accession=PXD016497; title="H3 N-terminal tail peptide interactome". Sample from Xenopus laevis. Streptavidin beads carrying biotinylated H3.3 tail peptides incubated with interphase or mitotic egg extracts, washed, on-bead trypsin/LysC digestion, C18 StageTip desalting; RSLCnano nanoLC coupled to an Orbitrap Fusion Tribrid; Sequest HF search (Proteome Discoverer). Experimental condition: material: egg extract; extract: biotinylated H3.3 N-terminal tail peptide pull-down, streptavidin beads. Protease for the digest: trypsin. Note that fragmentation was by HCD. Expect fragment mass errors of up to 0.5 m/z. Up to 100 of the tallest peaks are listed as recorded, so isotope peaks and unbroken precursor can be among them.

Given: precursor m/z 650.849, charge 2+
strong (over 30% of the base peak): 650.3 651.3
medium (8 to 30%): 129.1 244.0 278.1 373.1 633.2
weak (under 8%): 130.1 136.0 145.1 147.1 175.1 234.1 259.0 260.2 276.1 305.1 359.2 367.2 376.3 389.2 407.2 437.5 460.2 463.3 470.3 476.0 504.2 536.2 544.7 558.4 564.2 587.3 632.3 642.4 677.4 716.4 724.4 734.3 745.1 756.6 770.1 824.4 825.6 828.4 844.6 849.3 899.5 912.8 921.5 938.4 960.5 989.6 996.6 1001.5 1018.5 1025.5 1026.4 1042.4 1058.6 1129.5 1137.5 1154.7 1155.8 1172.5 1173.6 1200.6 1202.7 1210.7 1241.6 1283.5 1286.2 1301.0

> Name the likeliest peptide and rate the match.
KFSNFLTSAASK
Confidence: secure, 99%

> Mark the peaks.
129.1: y1-H2O; 147.1: y1; 234.1: y2; 259.0: b2-NH3; 276.1: b2; 305.1: y3; 359.2: y4-NH3; 376.3: y4; 460.2: b4-NH3; 463.3: y5; 564.2: y6; 677.4: y7; 824.4: y8; 825.6: y8 isotope; 921.5: y9-NH3; 938.4: y9; 996.6: b9; 1025.5: y10; 1026.4: y10 isotope; 1137.5: b11-NH3; 1172.5: y11; 1173.6: y11 isotope

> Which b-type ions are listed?
b2 and b9.

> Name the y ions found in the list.
y1, y2, y3, y4, y5, y6, y7, y8, y9, y10 and y11.